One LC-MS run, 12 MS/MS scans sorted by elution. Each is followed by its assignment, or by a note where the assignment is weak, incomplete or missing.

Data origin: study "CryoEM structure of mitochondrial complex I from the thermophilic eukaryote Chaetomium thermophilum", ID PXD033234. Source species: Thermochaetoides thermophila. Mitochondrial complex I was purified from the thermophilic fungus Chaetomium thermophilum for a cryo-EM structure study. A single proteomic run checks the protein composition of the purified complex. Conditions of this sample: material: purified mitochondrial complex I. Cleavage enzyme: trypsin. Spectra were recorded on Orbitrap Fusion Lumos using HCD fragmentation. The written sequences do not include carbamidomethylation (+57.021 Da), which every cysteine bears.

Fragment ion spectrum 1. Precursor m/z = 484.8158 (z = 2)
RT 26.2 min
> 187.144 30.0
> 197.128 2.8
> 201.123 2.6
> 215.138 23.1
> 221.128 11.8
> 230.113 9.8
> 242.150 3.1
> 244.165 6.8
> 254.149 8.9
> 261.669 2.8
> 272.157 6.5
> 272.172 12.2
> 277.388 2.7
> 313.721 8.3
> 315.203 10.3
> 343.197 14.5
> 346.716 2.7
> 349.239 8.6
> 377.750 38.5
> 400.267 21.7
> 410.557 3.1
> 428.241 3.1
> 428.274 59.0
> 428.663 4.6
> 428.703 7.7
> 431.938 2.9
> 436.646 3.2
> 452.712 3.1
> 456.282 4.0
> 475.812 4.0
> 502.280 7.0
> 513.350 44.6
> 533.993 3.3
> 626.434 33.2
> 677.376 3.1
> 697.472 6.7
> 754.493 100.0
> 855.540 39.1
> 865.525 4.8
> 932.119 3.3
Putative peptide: ITGAIIKPR (99%)
PTMs: none
Intensity explained: 85%
Order not fixed by the main ion series: P8-R9
Peak annotations: 272.172 -> y2, 400.267 -> y3, 513.350 -> y4, 626.434 -> y5, 313.721 -> y5^2+, 754.493 -> y7, 377.750 -> y7^2+, 855.540 -> y8, 428.274 -> y8^2+, 215.138 -> b2, 272.157 -> b3, 343.197 -> b4, 456.282 -> b5, 197.128 -> b2-H2O, 254.149 -> b3-H2O, 187.144 -> a2, 244.165 -> a3, 315.203 -> a4, 475.812 -> precursor-H2O^2+, 230.113 -> internal-TGA, 242.150 -> internal-GAI

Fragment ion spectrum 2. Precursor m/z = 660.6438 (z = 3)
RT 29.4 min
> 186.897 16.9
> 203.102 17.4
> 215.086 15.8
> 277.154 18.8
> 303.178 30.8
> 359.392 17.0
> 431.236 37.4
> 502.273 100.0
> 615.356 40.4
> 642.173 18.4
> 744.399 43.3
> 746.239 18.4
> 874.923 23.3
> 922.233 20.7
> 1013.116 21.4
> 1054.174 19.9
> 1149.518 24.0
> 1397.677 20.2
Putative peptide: MTEINNKEEM(+15.99)ELAQAGR (85%); alternatively something unlisted (15%)
PTMs: oxidation on M10
Intensity explained: 58%
Order not fixed by the main ion series: M1-K7, E8-M10, A15-R17
Peak annotations: 303.178 -> y3, 431.236 -> y4, 502.273 -> y5, 615.356 -> y6, 744.399 -> y7, 1149.518 -> y10, 215.086 -> b2-H2O

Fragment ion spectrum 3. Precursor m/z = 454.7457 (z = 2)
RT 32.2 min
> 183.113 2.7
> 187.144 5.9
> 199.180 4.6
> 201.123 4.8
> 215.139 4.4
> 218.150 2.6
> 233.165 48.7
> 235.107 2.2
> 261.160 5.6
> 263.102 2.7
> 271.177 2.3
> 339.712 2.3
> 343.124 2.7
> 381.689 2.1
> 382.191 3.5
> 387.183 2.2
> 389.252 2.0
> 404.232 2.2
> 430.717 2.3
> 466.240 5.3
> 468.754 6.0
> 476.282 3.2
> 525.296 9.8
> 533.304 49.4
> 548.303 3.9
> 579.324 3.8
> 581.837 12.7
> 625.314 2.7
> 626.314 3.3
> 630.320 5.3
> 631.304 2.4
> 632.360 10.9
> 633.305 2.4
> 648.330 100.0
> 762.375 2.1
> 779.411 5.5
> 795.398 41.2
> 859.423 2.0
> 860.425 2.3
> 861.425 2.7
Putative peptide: LFDGSTIR (99%)
PTMs: none
Intensity explained: 72%
Order not fixed by the main ion series: T6-R8
Peak annotations: 389.252 -> y3, 476.282 -> y4, 533.304 -> y5, 648.330 -> y6, 795.398 -> y7, 261.160 -> b2, 271.177 -> y2-NH3, 630.320 -> y6-H2O, 631.304 -> y6-NH3, 233.165 -> a2, 187.144 -> internal-TI-CO, 215.139 -> internal-TI, 235.107 -> internal-FD-CO, 263.102 -> internal-FD

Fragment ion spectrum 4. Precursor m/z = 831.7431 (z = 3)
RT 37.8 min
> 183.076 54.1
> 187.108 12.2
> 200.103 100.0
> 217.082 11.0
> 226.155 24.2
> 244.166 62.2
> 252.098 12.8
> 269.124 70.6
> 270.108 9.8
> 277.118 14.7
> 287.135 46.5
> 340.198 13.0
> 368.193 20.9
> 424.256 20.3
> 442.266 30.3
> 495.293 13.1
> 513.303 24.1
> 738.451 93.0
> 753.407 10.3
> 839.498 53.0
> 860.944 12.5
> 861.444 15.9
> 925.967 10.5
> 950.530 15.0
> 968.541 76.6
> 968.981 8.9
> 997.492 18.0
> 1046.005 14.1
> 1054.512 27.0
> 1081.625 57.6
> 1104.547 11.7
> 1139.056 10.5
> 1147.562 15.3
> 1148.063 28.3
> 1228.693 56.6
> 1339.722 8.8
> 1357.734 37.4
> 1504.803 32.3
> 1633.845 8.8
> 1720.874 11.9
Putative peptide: AQSVNGSESEFEFIETPKAPTPK (99%)
PTMs: none
Intensity explained: 95%
Order not fixed by the main ion series: A1-Q2, S7-E8, P17-K18, P20-T21, P22-K23
Peak annotations: 244.166 -> y2, 442.266 -> y4, 513.303 -> y5, 738.451 -> y7, 839.498 -> y8, 968.541 -> y9, 1081.625 -> y10, 1228.693 -> y11, 1357.734 -> y12, 1504.803 -> y13, 1633.845 -> y14, 1720.874 -> y15, 860.944 -> y15^2+, 968.981 -> y17^2+, 997.492 -> y18^2+, 1054.512 -> y19^2+, 1147.562 -> y21^2+, 200.103 -> b2, 287.135 -> b3, 226.155 -> y2-H2O, 424.256 -> y4-H2O, 495.293 -> y5-H2O, 950.530 -> y9-H2O, 1339.722 -> y12-H2O, 1046.005 -> y19-NH3^2+, 1139.056 -> y21-NH3^2+, 183.076 -> b2-NH3, 269.124 -> b3-H2O, 270.108 -> b3-NH3, 368.193 -> b4-H2O, 187.108 -> internal-SV, 217.082 -> internal-SE, 277.118 -> internal-EF, 861.444 -> y15^2+ iso1, 1148.063 -> y21^2+ iso1

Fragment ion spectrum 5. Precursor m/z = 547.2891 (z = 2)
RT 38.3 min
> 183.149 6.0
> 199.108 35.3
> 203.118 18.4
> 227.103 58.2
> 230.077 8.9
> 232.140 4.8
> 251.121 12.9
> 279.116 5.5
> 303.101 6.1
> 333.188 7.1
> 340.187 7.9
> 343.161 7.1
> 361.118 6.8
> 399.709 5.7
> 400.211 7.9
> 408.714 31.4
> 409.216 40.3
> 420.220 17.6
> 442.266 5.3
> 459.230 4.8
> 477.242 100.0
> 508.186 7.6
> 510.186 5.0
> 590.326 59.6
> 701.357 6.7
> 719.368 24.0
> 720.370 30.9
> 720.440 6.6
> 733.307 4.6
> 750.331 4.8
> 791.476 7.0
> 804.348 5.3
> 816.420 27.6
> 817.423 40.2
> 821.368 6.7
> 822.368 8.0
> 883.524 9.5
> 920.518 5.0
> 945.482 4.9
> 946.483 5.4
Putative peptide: (+42.01)-MEAFKGLQK (90%)
PTMs: acetylation on the N-terminus
Intensity explained: 4%
Order not fixed by the main ion series: F4-K9
Peak annotations: 720.440 -> y6, 791.476 -> y7, 920.518 -> y8, 303.101 -> b2

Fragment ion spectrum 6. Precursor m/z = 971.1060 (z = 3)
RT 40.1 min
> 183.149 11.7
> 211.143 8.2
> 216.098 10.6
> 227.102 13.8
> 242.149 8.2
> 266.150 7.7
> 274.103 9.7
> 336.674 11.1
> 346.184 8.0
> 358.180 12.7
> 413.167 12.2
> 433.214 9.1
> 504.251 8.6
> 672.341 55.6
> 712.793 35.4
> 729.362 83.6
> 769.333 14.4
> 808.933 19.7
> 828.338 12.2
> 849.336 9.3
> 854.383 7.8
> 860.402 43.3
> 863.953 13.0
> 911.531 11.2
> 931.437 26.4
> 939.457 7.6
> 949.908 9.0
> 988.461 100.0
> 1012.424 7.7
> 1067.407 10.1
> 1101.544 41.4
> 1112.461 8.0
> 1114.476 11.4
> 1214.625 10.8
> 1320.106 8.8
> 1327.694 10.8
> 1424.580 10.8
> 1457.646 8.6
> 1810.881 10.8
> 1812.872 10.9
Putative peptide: SGEPLM(+15.99)SDMHPSPEGEILGAMGPAASGNR (55%); alternatively SGEPLMSDM(+15.99)HPSPEGEILGAMGPAASGNR (35%)
Peak annotations under the best match: 346.184 -> y3, 433.214 -> y4, 504.251 -> y5, 672.341 -> y7, 336.674 -> y7^2+, 729.362 -> y8, 860.402 -> y9, 931.437 -> y10, 988.461 -> y11, 1101.544 -> y12, 1214.625 -> y13, 1810.881 -> y19, 274.103 -> b3, 849.336 -> b16^2+, 769.333 -> b8-CH4SO, 183.149 -> internal-PL-CO, 211.143 -> internal-PL, 216.098 -> internal-ASG, 227.102 -> internal-EP, 242.149 -> internal-LGA, 358.180 -> internal-PLM(+15.99), 413.167 -> internal-PEGE

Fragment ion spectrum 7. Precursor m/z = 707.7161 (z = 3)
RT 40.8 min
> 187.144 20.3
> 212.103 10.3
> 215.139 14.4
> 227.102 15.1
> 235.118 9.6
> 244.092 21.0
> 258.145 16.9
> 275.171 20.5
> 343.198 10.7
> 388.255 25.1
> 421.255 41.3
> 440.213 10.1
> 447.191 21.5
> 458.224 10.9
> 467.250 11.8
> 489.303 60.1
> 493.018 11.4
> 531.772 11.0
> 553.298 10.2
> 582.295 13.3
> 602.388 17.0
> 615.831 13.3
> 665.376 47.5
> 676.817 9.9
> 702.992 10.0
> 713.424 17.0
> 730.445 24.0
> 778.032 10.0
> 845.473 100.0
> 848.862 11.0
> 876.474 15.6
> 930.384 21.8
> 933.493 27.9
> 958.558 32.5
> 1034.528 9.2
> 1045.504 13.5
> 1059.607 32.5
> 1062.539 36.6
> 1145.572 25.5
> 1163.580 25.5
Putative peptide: AVIHPFPNGETLDQITLQK (99%)
PTMs: none
Intensity explained: 82%
Order not fixed by the main ion series: A1-H4, P5-F6, P7-N8, Q18-K19
Peak annotations: 275.171 -> y2, 388.255 -> y3, 489.303 -> y4, 602.388 -> y5, 730.445 -> y6, 845.473 -> y7, 958.558 -> y8, 1059.607 -> y9, 421.255 -> b4, 665.376 -> b6, 876.474 -> b8, 933.493 -> b9, 467.250 -> b9^2+, 1062.539 -> b10, 531.772 -> b10^2+, 1163.580 -> b11, 582.295 -> b11^2+, 258.145 -> y2-NH3, 713.424 -> y6-NH3, 1045.504 -> b10-NH3, 1145.572 -> b11-H2O, 187.144 -> internal-TL-CO, 212.103 -> internal-PN, 215.139 -> internal-TL, 235.118 -> internal-HP, 244.092 -> internal-DQ, 343.198 -> internal-QIT, 458.224 -> internal-TLDQ

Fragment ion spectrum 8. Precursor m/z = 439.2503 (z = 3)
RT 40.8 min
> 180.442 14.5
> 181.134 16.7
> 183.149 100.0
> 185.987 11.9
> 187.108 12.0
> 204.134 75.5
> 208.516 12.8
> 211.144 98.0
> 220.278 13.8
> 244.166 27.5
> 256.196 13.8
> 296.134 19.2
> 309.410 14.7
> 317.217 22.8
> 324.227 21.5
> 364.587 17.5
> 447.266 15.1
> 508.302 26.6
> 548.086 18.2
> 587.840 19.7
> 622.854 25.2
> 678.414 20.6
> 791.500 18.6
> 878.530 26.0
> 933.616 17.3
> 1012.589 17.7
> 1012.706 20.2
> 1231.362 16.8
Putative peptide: AASAHSLFTLLGK (99%)
PTMs: none
Intensity explained: 34%
Order not fixed by the main ion series: A2-A4, F8-L10, G12-K13
Peak annotations: 204.134 -> y2, 317.217 -> y3, 678.414 -> y6, 791.500 -> y7, 878.530 -> y8, 508.302 -> y9^2+, 622.854 -> y12^2+, 187.108 -> y2-NH3, 296.134 -> internal-SAH

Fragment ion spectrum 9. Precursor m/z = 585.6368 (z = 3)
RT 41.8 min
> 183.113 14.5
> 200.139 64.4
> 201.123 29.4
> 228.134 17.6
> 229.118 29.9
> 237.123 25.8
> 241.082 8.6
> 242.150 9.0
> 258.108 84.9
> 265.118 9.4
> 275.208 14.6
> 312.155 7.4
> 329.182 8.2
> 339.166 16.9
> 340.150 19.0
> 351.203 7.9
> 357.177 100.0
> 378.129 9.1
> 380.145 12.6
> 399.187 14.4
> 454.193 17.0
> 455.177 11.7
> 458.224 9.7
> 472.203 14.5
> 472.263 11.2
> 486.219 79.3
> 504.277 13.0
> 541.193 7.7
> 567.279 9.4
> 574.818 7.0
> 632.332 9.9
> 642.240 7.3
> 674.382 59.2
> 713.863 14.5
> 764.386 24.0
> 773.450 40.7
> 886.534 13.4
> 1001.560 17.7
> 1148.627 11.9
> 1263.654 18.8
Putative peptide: NLTYDFDIVGINDKK (99%)
PTMs: none
Intensity explained: 41%
Order not fixed by the main ion series: N1-L2, G10-I11, N12-D13
Peak annotations: 275.208 -> y2, 504.277 -> y4, 674.382 -> y6, 773.450 -> y7, 886.534 -> y8, 1001.560 -> y9, 1148.627 -> y10, 574.818 -> y10^2+, 1263.654 -> y11, 632.332 -> y11^2+, 713.863 -> y12^2+, 764.386 -> y13^2+, 228.134 -> b2, 329.182 -> b3, 312.155 -> b3-NH3, 200.139 -> a2, 378.129 -> internal-DFD, 380.145 -> internal-TYD, 541.193 -> internal-YDFD

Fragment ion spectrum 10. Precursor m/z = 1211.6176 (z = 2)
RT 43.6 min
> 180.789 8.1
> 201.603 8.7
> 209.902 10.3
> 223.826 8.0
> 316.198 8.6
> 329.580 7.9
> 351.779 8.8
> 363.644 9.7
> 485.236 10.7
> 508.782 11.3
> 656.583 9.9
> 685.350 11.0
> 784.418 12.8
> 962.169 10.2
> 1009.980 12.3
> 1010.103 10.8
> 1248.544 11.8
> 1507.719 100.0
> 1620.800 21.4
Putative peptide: SGGVTTSLVLPGSANNMGGEAYVIK (60%); alternatively something unlisted (40%)
Peak annotations: 1507.719 -> y15, 1620.800 -> y16, 485.236 -> b6-H2O, 685.350 -> b8-H2O, 784.418 -> b9-H2O

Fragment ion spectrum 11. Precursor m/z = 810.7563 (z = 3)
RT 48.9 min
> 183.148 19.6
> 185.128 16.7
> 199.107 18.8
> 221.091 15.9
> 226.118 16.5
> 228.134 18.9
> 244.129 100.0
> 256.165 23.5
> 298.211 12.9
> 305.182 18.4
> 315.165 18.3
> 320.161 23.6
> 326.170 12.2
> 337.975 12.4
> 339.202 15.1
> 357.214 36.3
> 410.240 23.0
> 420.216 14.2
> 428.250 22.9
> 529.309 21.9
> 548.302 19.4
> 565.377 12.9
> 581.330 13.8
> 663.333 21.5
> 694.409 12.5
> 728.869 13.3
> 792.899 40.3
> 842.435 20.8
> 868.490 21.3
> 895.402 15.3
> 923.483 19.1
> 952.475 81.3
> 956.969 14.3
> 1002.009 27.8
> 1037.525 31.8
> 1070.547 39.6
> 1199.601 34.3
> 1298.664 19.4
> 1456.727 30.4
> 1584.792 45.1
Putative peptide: TAALAVGYVGAGTVEFIFDKDTGK (99%)
PTMs: none
Intensity explained: 78%
Order not fixed by the main ion series: T1-A3, G7-Y8, G10-A11, G12-T13, I17-F18, K20-D21, T22-K24
Peak annotations: 305.182 -> y3, 548.302 -> y5, 663.333 -> y6, 923.483 -> y8, 1070.547 -> y9, 1199.601 -> y10, 1298.664 -> y11, 1456.727 -> y13, 728.869 -> y13^2+, 1584.792 -> y15, 792.899 -> y15^2+, 842.435 -> y16^2+, 952.475 -> y18^2+, 1002.009 -> y19^2+, 1037.525 -> y20^2+, 244.129 -> b3, 357.214 -> b4, 428.250 -> b5, 226.118 -> b3-H2O, 339.202 -> b4-H2O, 410.240 -> b5-H2O, 185.128 -> internal-AL, 221.091 -> internal-GY, 228.134 -> internal-AVG, 256.165 -> internal-AAL, 320.161 -> internal-VGY

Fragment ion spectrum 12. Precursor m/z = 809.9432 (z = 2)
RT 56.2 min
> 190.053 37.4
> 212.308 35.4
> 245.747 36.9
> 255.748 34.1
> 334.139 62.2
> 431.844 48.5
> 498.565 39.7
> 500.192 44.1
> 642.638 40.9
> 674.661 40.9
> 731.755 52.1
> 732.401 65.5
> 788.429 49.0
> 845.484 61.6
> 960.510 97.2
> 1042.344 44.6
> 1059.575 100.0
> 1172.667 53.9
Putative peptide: FADILVDLAAVASASR (90%)
PTMs: none
Intensity explained: 47%
Order not fixed by the main ion series: F1-D3, A9-R16
Peak annotations: 732.401 -> y8, 845.484 -> y9, 960.510 -> y10, 1059.575 -> y11, 1172.667 -> y12, 334.139 -> b3